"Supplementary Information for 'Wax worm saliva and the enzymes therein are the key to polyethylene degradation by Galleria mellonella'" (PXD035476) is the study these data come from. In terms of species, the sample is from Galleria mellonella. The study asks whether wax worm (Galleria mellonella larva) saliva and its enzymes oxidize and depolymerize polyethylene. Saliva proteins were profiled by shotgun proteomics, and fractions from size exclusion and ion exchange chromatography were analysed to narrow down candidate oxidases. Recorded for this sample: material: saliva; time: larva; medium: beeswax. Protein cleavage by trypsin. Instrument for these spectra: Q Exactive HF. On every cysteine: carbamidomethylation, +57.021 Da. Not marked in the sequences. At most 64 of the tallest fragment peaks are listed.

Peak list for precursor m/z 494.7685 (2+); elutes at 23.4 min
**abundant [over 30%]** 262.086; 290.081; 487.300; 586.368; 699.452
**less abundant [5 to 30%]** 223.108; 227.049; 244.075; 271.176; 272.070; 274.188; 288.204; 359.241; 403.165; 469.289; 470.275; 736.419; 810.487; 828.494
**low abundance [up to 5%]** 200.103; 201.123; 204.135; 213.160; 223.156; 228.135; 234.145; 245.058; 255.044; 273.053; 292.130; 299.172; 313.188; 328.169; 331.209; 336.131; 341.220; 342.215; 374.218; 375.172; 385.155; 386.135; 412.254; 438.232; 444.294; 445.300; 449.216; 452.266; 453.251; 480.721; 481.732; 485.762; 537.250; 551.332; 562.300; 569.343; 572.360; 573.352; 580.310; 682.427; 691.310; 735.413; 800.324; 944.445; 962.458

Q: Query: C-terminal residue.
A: Residue: arginine (R).

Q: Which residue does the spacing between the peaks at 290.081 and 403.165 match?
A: The gap comes to 113.084. The residue that fits is leucine or isoleucine (L/I), residue mass 113.084.

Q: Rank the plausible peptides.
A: CELVQALR (99%)

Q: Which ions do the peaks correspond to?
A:
200.103 int. QA
213.160 int. LV
228.135 int. VQ
262.086 a2+
271.176 y2-NH3+
272.070 b2-H2O+
288.204 y2+
290.081 b2+
299.172 int. VQA
313.188 int. QAL
341.220 int. LVQ
342.215 y3-NH3+
359.241 y3+
375.172 a3+
385.155 b3-H2O+
403.165 b3+
412.254 int. LVQA
469.289 y4-H2O+
470.275 y4-NH3+
485.762 p-H2O++
487.300 y4+
569.343 y5-NH3+
586.368 y5+
682.427 y6-NH3+
699.452 y6+
810.487 y7-H2O+
828.494 y7+

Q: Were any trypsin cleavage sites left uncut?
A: None present.

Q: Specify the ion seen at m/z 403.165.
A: Peak at m/z 403.165, assigned b3+: the first 3 residues (CEL), charge 1+.

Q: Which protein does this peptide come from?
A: Lysozyme (P82174), residues 6 to 13 (shared; other genes: 1).

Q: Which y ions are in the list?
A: y2, y3, y4, y5, y6 and y7.